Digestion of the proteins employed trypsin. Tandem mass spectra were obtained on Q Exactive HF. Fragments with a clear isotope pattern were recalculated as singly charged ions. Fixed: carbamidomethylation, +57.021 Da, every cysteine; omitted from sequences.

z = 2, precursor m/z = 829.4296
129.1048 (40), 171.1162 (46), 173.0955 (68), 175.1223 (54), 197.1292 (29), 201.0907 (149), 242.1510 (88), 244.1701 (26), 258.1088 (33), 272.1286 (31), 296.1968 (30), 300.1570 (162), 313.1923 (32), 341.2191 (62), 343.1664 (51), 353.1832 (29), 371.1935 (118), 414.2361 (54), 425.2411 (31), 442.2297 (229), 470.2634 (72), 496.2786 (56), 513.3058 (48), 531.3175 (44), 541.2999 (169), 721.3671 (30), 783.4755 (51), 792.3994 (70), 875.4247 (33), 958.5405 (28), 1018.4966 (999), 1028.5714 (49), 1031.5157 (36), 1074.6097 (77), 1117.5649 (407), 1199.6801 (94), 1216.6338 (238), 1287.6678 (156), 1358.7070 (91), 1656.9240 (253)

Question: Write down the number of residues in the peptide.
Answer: A total of 16 residues.

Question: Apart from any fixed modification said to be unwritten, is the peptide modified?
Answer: The answer is no.

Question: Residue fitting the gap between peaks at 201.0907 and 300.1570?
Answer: It works out to 99.0663, which fits valine (V) (residue mass 99.0684).

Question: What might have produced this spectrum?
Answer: AEVAAVVPEAWATTSR
Estimated probability: 99%

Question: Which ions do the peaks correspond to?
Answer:
mz,ion
173.0955,a2
175.1223,y1
197.1292,int VP
201.0907,b2
242.1510,int VAA
296.1968,int VVP
300.1570,b3
341.2191,int VAAV
353.1832,b4-18
371.1935,b4
414.2361,a5
425.2411,int VVPE
442.2297,b5
513.3058,a6
541.2999,b6
721.3671,y6
792.3994,y7
1018.4966,y9
1117.5649,y10
1216.6338,y11
1287.6678,y12
1358.7070,y13

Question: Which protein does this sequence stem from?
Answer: Purine nucleoside phosphorylase (yfiH, A0ABY3Z9S5), residues 178 to 193.

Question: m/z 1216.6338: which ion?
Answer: Identity of m/z 1216.6338: y11 - the last 11 residues (VVPEAWATTSR), charge 1+.

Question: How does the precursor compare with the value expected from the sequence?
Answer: The deviation from the calculated m/z of 829.4308 is -1.5 ppm.

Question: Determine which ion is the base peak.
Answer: m/z 1018.4966 is y9: the last 9 residues (PEAWATTSR), charge 1+.